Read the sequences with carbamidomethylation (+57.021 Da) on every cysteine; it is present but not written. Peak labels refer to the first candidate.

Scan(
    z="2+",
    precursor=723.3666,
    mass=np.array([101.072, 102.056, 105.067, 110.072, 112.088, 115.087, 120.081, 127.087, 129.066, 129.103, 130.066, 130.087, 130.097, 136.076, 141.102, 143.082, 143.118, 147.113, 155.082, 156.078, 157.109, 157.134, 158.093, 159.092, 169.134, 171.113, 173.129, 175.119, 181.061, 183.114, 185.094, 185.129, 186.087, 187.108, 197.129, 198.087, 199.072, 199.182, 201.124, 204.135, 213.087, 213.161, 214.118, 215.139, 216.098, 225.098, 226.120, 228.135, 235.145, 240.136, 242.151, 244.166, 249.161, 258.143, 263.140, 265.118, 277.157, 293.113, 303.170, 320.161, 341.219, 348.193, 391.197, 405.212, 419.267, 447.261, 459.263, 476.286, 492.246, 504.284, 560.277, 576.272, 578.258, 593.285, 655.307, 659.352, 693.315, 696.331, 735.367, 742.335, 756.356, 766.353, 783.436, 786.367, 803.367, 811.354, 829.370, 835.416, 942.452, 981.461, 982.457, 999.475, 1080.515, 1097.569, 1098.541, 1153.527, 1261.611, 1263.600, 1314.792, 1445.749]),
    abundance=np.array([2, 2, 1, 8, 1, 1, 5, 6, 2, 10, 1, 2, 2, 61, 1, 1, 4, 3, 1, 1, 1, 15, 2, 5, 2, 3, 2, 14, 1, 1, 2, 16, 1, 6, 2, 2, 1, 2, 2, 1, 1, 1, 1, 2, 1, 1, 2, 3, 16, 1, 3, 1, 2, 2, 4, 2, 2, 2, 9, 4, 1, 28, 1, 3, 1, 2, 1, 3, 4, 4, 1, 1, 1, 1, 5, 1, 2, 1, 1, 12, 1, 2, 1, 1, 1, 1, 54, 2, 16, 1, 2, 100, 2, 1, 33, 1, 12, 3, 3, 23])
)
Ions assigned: 175.119 [y1], 405.212 [y3], 492.246 [y4], 655.307 [y5], 742.335 [y6], 829.370 [y7], 942.452 [y8], 999.475 [y9], 1098.541 [y10], 1261.611 [y11], 185.129 [b2], 348.193 [b3], 447.261 [b4], 504.284 [b5], 157.109 [y1-H2O], 158.093 [y1-NH3], 811.354 [y7-H2O], 981.461 [y9-H2O], 982.457 [y9-NH3], 157.134 [a2], 419.267 [a4], 476.286 [a5], 143.118 [int. GI-CO], 171.113 [int. GI], 173.129 [int. IS-CO], 183.114 [int. IS-H2O], 201.124 [int. IS], 235.145 [int. YV-CO], 240.136 [int. GIS-H2O], 249.161 [int. LY-CO], 258.143 [int. GIS], 263.140 [int. YV], 277.157 [int. LY], 320.161 [int. YVG], 102.056 [Imm-E], 112.088 [Imm-R-NH3], 136.076 [Imm-Y]
Putative peptide: ALYVGISSYSTER - 99%
Molecular formula: C64H100N16O22
Monoisotopic mass: 1444.7198 Da
Matched intensity: 74%
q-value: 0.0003
Stretches of unproven order: A1-L2, T11-E12

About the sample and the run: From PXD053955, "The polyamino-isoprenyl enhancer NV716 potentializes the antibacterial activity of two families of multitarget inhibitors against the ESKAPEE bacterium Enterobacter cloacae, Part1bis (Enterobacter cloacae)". The sample comes from Enterobacter cloacae. The sample: strain: ATCC 23355; material: cell lysate; extract: streptavidin enrichment of click-labelled proteins. The protease used was trypsin. The peptides were measured on Q Exactive Plus. Note that fragments of known charge are reported as if singly charged.